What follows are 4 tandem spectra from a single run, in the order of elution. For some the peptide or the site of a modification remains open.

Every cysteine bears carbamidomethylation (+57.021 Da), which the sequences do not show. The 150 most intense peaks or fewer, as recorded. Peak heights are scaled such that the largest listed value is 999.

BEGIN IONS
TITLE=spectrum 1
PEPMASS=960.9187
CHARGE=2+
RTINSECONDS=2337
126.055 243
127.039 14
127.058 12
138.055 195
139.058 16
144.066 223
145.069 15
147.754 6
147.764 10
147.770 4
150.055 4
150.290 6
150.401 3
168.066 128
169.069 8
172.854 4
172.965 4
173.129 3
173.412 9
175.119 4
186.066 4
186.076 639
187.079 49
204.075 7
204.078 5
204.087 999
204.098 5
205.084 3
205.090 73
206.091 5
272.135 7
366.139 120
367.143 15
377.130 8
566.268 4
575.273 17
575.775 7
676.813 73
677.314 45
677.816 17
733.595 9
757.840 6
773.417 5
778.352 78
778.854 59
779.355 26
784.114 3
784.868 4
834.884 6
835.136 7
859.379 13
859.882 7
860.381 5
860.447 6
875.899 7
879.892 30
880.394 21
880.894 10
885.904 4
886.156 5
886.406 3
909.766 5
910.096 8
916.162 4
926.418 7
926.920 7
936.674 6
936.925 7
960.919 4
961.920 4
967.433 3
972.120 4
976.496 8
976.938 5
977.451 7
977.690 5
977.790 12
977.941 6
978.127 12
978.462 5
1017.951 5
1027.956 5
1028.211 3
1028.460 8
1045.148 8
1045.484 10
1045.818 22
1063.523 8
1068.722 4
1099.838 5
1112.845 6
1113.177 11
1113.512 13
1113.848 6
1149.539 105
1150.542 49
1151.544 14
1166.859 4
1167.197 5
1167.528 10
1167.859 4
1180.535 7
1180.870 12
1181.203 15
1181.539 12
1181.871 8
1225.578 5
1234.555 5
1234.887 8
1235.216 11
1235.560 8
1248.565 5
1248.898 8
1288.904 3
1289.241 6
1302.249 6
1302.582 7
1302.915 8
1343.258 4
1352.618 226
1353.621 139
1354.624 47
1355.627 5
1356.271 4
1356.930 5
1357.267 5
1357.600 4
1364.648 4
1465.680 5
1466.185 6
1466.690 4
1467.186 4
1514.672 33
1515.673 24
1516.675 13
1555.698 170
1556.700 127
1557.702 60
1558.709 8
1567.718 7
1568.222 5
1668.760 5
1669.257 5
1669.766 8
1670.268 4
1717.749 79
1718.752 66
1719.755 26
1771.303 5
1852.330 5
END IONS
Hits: not identified

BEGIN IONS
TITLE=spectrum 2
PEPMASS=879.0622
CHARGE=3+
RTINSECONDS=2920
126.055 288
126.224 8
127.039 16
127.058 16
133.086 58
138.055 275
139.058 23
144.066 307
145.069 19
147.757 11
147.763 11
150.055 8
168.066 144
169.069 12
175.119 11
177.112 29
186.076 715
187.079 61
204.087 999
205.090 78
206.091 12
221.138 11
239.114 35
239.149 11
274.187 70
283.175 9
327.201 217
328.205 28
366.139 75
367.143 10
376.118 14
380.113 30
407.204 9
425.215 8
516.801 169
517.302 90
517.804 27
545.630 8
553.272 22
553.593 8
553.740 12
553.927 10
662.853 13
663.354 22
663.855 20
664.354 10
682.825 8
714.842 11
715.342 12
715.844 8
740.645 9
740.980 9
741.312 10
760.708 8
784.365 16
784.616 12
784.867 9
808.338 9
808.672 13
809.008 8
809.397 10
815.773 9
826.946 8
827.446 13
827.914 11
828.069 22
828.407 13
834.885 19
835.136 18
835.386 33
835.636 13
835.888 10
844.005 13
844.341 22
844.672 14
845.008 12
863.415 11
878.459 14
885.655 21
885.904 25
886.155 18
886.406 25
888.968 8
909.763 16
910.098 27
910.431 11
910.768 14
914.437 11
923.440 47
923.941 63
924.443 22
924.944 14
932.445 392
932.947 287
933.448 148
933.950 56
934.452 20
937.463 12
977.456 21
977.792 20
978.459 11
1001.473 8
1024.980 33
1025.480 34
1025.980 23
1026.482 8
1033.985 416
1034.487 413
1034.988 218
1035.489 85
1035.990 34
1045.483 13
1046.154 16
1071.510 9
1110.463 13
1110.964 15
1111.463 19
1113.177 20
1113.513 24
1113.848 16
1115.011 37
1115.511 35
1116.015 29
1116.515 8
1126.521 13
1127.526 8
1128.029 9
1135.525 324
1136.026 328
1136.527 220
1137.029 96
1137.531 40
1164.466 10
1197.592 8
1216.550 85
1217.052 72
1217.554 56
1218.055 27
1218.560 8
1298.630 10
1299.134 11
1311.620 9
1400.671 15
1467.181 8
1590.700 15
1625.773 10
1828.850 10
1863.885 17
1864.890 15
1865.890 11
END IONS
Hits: not identified

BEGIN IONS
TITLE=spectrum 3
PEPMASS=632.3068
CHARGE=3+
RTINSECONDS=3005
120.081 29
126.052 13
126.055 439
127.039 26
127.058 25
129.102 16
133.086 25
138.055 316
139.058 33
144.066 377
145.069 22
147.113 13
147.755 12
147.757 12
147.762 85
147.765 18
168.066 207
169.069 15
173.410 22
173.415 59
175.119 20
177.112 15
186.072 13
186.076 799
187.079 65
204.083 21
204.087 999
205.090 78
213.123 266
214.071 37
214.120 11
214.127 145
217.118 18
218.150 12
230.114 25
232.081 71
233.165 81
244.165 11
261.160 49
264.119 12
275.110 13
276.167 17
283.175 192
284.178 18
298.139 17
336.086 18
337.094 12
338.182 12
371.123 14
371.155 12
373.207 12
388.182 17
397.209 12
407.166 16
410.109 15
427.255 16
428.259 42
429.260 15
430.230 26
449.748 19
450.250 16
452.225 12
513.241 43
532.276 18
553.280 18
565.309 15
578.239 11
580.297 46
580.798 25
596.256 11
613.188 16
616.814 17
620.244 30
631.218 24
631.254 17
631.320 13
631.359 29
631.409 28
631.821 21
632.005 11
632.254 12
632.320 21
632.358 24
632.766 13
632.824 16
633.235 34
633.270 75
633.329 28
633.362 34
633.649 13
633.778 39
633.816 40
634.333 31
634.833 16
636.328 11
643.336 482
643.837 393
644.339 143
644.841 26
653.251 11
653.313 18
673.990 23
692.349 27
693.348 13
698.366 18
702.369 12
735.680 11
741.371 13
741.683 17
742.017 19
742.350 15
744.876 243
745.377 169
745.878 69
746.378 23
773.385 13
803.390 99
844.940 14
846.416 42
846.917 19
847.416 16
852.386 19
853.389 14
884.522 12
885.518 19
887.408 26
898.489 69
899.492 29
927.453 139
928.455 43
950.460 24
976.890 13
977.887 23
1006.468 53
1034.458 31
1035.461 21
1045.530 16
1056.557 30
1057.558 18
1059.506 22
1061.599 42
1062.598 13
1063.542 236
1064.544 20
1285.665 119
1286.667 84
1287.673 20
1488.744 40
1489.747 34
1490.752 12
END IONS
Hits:
* TQGTPVHLNYR, carrying O-linked sugar of composition HexNAc3 (+609.238 Da) at an undetermined site: high, 90%
Ion assignments:
- 175.119: y1
- 338.182: y2
- 452.225: y3
- 565.309: y4
- 702.369: y5
- 898.489: y7
- 449.748: y7^2+
- 1056.557: y9
- 230.114: b2
- 388.182: b4
- 371.155: b4-17
- 138.055: HexNAc fragment oxonium
- 144.066: HexNAc fragment oxonium
- 168.066: HexNAc-2H2O oxonium
- 186.076: HexNAc-H2O oxonium
- 204.087: HexNAc oxonium
- 643.336: Y0^2+
- 744.876: Y1^2+
- 1285.665: Y0
- 1488.744: Y1
- 139.058: HexNAc fragment oxonium 13C
- 145.069: HexNAc fragment oxonium 13C
- 169.069: HexNAc-2H2O oxonium 13C
- 187.079: HexNAc-H2O oxonium 13C
- 205.090: HexNAc oxonium 13C
- 450.250: y7^2+ 13C
- 643.837: Y0^2+ 13C
- 644.339: Y0^2+ 13C2
- 644.841: Y0^2+ 13C3
- 745.377: Y1^2+ 13C
- 745.878: Y1^2+ 13C2
- 746.378: Y1^2+ 13C3
- 899.492: y7 13C
- 1057.558: y9 13C
- 1286.667: Y0 13C
- 1287.673: Y0 13C2
- 1489.747: Y1 13C
- 1490.752: Y1 13C2

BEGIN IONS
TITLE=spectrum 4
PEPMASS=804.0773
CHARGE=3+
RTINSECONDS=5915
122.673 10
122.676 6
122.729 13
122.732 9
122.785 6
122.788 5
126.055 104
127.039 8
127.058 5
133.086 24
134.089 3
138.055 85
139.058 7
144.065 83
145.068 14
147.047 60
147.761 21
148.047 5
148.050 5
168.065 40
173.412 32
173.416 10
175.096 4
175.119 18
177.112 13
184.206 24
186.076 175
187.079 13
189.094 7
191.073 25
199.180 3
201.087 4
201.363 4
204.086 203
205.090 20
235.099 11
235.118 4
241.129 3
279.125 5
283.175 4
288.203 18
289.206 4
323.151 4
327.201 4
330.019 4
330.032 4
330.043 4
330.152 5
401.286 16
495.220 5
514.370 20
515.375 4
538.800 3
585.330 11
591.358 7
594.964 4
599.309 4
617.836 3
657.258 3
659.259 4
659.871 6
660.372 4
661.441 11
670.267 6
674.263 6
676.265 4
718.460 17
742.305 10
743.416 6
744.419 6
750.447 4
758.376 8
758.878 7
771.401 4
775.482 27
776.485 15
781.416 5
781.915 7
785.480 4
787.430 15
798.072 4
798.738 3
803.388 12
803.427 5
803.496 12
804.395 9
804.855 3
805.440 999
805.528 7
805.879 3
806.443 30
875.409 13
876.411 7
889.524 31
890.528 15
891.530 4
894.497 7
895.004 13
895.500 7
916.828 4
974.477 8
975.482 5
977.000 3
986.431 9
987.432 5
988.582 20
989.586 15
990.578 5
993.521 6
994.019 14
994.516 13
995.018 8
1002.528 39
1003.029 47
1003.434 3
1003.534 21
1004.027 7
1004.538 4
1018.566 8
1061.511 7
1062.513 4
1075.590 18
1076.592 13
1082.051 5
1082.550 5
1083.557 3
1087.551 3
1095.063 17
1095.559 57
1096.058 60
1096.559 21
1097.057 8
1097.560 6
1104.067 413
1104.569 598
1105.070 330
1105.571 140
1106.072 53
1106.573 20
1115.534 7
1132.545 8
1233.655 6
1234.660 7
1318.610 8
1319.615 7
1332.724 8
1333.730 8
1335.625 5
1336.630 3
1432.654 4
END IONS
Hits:
* TRPTTDVSAGENGGFLLLR + O-linked sugar of composition HexNAc2 (+406.159 Da) (site open): high, 90%
Ion assignments:
- 175.119: y1
- 288.203: y2
- 401.286: y3
- 514.370: y4
- 661.441: y5
- 718.460: y6
- 775.482: y7
- 889.524: y8
- 1018.566: y9
- 1075.590: y10
- 1233.655: y12
- 1332.724: y13
- 771.401: b7
- 1115.534: b11
- 138.055: HexNAc fragment oxonium
- 144.065: HexNAc fragment oxonium
- 168.065: HexNAc-2H2O oxonium
- 186.076: HexNAc-H2O oxonium
- 204.086: HexNAc oxonium
- 1002.528: Y0^2+
- 1104.067: Y1^2+
- 139.058: HexNAc fragment oxonium 13C
- 145.068: HexNAc fragment oxonium 13C
- 187.079: HexNAc-H2O oxonium 13C
- 205.090: HexNAc oxonium 13C
- 289.206: y2 13C
- 515.375: y4 13C
- 776.485: y7 13C
- 890.528: y8 13C
- 891.530: y8 13C2
- 1003.029: Y0^2+ 13C
- 1003.534: Y0^2+ 13C2
- 1004.027: Y0^2+ 13C3
- 1076.592: y10 13C
- 1104.569: Y1^2+ 13C
- 1105.070: Y1^2+ 13C2
- 1105.571: Y1^2+ 13C3
- 1234.660: y12 13C
- 1333.730: y13 13C

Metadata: Organism of origin: Homo sapiens. The study probes the ovarian cancer O-glycoproteome for Tn-carrying glycopeptides that bind the dendritic cell lectin MGL, using lectin weak affinity chromatography with MGL or VVA on glycoengineered ovarian cancer cells (COSMC knockout SimpleCells) and tumor tissues. These runs are VVA-enriched glycopeptides from total cell lysate or secretome of two ovarian cancer cell lines. The sample: strain: OVCAR-3; material: total cell lysate; genotype: COSMC knockout (SimpleCell); medium: RPMI 1640 with 10% fetal calf serum; health: ovarian cancer; extract: VVA lectin weak affinity chromatography Tn-glycopeptide enrichment. Enzymatic digestion was performed using trypsin. Instrument: Orbitrap Fusion (fragmentation by HCD).